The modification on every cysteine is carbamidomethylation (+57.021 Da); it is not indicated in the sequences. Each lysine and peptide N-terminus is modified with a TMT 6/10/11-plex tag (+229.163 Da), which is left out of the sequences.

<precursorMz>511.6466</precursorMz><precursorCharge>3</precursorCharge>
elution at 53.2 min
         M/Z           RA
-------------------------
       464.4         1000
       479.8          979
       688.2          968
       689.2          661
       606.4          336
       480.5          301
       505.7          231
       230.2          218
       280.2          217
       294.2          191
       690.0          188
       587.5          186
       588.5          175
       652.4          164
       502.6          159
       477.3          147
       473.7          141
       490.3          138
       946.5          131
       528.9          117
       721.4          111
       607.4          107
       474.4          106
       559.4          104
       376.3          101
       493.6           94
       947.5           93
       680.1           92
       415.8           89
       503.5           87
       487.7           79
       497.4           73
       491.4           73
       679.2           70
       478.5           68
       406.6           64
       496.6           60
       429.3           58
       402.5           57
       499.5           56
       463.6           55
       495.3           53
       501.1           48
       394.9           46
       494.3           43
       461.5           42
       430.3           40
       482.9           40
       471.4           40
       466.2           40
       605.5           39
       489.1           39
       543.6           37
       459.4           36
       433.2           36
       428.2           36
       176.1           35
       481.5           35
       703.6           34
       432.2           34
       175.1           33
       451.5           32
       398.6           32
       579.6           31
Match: KPQDETK (99%)
Modifications: only the fixed ones
Calculated mass: 1531.9178 Da
Matched intensity: 33%
Bond coverage: 5 of 6
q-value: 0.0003
Protein match: Nucleolar protein 11 (NOL11, Q9H8H0)
Position in protein: 567-573
Measured neutral mass: 1531.918 Da
Order not fixed by the main ion series: P2-Q3
Assigned peaks: b4²⁺ = 464.4, y3 = 606.4, prec-H2O³⁺ = 505.7, b1²⁺ = 294.2, b1 = 587.5, y2 = 477.3, y6²⁺ = 473.7, y6 = 946.5, b5²⁺ = 528.9, y4 = 721.4, y3 isotope = 607.4, a1 = 559.4, y1 = 376.3, y6 isotope = 947.5, y2-H2O = 459.4, b6²⁺ = 579.6

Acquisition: The sample comes from Homo sapiens. The digest was prepared with trypsin. Mass spectrometer Orbitrap Fusion, fragmentation CID. Expect fragment mass errors of up to 0.5 m/z.